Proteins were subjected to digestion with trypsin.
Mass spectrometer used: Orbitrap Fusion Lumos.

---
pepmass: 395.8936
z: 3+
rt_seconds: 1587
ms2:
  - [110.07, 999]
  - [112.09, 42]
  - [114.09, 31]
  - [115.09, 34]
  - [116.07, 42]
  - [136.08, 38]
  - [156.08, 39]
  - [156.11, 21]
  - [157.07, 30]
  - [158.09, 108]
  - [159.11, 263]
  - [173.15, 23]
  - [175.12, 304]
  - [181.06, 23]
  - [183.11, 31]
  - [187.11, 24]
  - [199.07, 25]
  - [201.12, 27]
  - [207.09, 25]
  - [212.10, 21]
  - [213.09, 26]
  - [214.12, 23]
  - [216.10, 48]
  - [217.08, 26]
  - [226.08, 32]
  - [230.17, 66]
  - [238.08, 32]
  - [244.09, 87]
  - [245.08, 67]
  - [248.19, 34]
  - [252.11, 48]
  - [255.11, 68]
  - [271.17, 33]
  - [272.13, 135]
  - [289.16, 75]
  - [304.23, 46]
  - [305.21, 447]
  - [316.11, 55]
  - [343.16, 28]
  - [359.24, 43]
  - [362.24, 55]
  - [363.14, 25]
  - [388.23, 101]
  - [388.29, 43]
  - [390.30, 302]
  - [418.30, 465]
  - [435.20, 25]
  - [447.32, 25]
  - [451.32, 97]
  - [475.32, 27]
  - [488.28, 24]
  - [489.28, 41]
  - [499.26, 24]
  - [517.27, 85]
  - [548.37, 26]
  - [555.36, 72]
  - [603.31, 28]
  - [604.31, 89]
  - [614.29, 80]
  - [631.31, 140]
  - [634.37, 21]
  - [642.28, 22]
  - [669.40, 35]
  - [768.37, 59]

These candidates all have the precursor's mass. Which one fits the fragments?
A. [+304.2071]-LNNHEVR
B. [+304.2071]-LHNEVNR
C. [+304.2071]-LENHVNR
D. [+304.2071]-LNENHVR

Result: B, [+304.2071]-LHNEVNR.

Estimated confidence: 99%
Peak annotations: {"Imm-H": 110.07, "Imm-R-NH3": 112.09, "y1-NH3": 158.09, "y1": 175.12, "internal VN": 214.12, "internal NE-CO": 216.10, "internal NE-H2O": 226.08, "internal NE": 244.09, "internal HN": 252.11, "y2-NH3": 272.13, "y2": 289.16, "cleaved tag": 305.21, "internal NEV": 343.16, "y3": 388.23, "a1": 390.30, "b1": 418.30, "y4-H2O": 499.26, "y4": 517.27, "b2": 555.36, "y5-NH3": 614.29, "y5": 631.31, "b3": 669.40, "y6": 768.37}